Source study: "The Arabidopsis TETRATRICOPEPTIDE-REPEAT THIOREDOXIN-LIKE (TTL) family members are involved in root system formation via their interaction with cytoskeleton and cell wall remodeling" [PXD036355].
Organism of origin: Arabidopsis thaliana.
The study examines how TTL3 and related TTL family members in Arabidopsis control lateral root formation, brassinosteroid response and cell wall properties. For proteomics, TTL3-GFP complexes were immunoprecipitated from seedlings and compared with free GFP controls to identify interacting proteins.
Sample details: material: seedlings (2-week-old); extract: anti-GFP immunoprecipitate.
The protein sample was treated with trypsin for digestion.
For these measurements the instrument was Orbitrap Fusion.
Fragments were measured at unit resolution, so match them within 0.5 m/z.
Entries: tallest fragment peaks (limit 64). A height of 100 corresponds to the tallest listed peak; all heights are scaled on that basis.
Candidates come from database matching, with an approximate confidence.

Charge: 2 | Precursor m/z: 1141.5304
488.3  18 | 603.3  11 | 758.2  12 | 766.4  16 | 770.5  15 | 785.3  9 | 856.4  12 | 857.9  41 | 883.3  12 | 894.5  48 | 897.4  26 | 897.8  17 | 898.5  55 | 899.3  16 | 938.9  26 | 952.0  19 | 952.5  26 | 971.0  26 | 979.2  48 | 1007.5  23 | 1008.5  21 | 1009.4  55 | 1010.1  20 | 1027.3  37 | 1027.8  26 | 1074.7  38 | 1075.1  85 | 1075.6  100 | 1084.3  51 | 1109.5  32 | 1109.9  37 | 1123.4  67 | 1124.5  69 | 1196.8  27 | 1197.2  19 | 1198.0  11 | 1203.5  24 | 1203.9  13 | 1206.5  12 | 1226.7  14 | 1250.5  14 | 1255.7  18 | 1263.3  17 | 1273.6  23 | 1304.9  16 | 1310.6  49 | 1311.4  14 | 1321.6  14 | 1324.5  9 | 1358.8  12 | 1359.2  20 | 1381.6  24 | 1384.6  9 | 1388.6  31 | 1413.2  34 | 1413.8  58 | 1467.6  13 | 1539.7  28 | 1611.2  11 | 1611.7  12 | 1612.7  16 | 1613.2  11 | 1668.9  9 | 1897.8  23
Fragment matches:
y4 488.3
y5 +D 603.3
y6 +Y 766.4
y8 +GA 894.5
y9 +D 1009.4
y10 +D 1124.5
y11 +W 1310.6
y12 +A 1381.6
y14 +GT 1539.7
y14++ 770.5
y18 1897.8
b13 1273.6
b14 +D 1388.6
b10-H2O or y16-H2O++ 883.3
y11 iso1 1311.4
Candidate: LSAIGGDEGTAWDDGAYDGVK[+57.0215]K 65% / LSAIGGDEGTAWDDGAYDGVKK[+57.0215] 5%